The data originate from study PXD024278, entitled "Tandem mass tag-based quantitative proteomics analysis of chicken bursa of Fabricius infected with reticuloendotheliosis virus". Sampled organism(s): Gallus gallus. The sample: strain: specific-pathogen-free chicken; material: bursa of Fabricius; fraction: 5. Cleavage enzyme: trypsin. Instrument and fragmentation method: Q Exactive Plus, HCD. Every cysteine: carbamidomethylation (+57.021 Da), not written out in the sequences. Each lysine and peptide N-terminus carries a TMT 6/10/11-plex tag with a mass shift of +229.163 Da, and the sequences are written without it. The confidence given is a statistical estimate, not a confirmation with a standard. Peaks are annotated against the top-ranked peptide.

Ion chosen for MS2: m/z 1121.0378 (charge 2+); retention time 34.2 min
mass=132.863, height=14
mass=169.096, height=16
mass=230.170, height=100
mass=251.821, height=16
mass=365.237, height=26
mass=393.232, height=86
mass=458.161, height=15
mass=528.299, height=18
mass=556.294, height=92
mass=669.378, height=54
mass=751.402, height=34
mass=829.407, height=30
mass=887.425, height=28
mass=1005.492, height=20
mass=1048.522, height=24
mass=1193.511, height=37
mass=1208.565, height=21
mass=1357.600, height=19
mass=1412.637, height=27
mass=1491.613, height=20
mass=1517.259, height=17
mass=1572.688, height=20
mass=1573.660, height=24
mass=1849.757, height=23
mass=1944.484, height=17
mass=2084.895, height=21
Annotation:
751.402 → y6
1048.522 → y9
1208.565 → y10
1412.637 → y12
1572.688 → y13
393.232 → b1
556.294 → b2
669.378 → b3
829.407 → b4
1193.511 → b7
365.237 → a1
528.299 → a2
169.096 → int. PA
230.170 → tag ion
Matches:
  YYLCGFCPAELFTNTR	strong, 90%
Formula: C99[13C]4H150N23[15N]O28S2
Precursor error: +0.6 ppm
Matched intensity: 71%
Cleavages seen: 7 of 15
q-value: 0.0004
Precursor neutral mass: 2240.061 Da
Order not fixed by the main ion series: G5-F6, P8-E10, L11-R16